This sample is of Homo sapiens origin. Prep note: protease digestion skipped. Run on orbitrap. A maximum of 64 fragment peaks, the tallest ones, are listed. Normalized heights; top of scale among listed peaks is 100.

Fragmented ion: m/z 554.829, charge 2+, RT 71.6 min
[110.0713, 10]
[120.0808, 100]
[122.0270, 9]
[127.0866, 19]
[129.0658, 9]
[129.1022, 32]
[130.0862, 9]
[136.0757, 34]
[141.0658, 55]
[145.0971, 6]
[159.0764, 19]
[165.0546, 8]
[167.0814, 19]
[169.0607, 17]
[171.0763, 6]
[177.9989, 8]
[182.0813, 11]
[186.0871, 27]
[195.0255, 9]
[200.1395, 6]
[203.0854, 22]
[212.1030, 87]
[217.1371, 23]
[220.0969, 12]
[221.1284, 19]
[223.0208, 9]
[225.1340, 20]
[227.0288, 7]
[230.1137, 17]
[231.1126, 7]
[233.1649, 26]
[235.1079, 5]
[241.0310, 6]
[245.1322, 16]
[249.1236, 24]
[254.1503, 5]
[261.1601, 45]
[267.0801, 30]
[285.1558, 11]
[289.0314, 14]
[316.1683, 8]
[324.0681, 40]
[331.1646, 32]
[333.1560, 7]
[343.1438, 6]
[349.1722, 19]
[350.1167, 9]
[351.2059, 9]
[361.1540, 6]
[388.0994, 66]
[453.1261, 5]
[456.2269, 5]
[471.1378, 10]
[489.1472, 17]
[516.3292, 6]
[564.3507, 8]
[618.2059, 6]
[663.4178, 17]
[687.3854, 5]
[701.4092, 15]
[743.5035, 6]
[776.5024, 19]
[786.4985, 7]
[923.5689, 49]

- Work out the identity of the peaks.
  182.0813 (y1 +Y) | 564.3507 (y4 +RII) | 663.4178 (y5 +V) | 776.5024 (y6 +L) | 923.5689 (y7 +F) | 186.0871 (b2 +GQ) | 333.1560 (b3 +F) | 701.4092 (b6 +LVR) | 351.2059 (b6++) | 169.0607 (b2-NH3) | 516.3292 (internal FLVR) | 120.0808 (Imm-F) | 136.0757 (Imm-Y)

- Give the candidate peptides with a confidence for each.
  GQFLVRIIY
Confidence: near certain, 99%

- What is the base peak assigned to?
  m/z 120.0808 is identified as Imm-F, representing the immonium ion of phenylalanine.

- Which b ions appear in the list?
  b2, b3 and b6.